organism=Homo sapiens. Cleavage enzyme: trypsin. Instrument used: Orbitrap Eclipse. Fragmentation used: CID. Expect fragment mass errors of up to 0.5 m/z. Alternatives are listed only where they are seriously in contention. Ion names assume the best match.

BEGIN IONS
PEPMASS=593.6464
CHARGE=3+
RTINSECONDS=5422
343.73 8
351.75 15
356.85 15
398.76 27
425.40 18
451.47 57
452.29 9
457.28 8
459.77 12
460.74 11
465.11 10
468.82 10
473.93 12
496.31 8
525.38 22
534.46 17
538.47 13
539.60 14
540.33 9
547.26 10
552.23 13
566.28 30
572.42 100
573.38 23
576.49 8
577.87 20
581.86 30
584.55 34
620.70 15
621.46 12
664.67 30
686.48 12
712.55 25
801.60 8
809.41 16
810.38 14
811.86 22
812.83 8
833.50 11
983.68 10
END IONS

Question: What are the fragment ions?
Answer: y1 451.47, y3 712.55, y5++ 473.93, y6++ 547.26, b3 686.48, b3++ 343.73, b4 833.50, b6++ 534.46, b6-H2O++ 525.38, y1 M+1 452.29

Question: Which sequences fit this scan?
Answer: (tmtpro)-MHIFSM(ox)NM(ox)K(tmtpro) (0.95)

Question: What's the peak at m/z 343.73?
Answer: At m/z 343.73: b3++, corresponding to the first 3 residues (MHI), charge 2+.